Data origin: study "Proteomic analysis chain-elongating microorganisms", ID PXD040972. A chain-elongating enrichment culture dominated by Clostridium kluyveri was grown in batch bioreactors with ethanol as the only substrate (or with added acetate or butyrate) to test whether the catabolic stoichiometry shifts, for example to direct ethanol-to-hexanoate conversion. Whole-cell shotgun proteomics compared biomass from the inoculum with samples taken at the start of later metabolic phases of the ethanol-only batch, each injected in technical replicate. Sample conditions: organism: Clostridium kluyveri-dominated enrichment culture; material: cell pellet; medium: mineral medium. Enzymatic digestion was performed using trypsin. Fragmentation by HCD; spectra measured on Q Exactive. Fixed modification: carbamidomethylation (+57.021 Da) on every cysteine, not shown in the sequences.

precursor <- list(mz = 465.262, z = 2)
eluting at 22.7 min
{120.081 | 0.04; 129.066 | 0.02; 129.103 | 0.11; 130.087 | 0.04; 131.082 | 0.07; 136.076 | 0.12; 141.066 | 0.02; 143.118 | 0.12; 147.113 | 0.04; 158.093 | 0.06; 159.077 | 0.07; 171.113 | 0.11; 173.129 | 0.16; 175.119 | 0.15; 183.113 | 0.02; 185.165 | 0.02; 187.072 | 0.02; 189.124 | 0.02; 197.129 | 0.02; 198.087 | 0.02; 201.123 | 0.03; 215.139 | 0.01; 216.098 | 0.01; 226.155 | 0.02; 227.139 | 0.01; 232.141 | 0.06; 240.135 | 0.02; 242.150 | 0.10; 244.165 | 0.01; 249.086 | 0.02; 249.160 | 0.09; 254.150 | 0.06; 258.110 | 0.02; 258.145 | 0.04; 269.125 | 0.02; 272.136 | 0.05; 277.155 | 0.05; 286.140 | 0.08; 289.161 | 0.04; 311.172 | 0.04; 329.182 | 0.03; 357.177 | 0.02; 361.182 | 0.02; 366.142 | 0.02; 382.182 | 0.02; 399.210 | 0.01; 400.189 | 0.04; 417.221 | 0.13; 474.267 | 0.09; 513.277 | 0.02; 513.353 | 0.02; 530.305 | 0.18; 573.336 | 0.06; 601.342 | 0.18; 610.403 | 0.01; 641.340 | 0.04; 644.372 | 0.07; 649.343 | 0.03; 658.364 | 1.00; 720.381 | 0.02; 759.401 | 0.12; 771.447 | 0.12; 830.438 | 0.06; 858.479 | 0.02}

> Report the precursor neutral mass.
Neutral mass = 2 × (m/z − 1.00728) = 928.509 Da.

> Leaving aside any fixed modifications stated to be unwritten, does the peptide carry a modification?
No modification to report.

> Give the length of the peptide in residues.
It has 9 residues.

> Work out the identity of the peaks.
{"internal GA": 129.066, "a2": 131.082, "b2-H2O": 141.066, "internal LG-CO": 143.118, "y1-NH3": 158.093, "b2": 159.077, "internal LG": 171.113, "internal SL-CO": 173.129, "y1": 175.119, "internal SL-H2O": 183.113, "internal SL": 201.123, "internal SLG-H2O": 240.135, "internal LQ": 242.150, "a3": 244.165, "b3-H2O": 254.150, "internal SLG": 258.145, "y2-NH3": 272.136, "y2": 289.161, "b4-H2O": 311.172, "b4": 329.182, "y3-H2O": 399.210, "y3": 417.221, "y4-NH3": 513.277, "y4": 530.305, "y5": 601.342, "y6-NH3": 641.340, "y6": 658.364, "y7": 771.447, "y8": 858.479}

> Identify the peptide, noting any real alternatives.
ASLGALQNR
Certainty: 99%

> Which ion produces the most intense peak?
The annotation at m/z 658.364 is y6, which stands for the last 6 residues (GALQNR), charge 1+.

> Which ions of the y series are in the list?
y1, y2, y3, y4, y5, y6, y7 and y8.